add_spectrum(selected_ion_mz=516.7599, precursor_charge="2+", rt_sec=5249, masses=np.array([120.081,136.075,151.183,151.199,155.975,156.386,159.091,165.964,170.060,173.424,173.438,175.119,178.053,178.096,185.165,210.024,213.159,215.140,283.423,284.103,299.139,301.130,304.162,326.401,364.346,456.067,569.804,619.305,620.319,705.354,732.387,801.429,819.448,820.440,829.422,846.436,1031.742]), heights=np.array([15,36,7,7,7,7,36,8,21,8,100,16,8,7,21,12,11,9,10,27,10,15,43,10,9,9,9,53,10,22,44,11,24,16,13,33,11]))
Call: WNISIDER
Chance of being right: 99%
PTMs: none; Monoisotopic mass: 1031.5036 Da; Intensity explained: 37%; Bond coverage: 5 of 7; Protein match: Testis-expressed protein 22 (Tex22, Q9D9U4); Location: 66-73; Organism: Mus musculus; Observed mass: 1031.505 Da; Stretches of unproven order: S4-D6
Assigned peaks: 175.119 y1; 304.162 y2; 619.305 y5; 732.387 y6; 846.436 y7; 301.130 b2; 284.103 b2-NH3; 159.091 imm(W)

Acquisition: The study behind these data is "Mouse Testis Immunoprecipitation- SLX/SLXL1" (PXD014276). The analysed material came from Mus musculus. Recorded for this sample: material: testis lysate; treatment: SLX/SLXL1 antibody immunoprecipitation. Proteins were cut into peptides with trypsin. The data were collected using HCD fragmentation.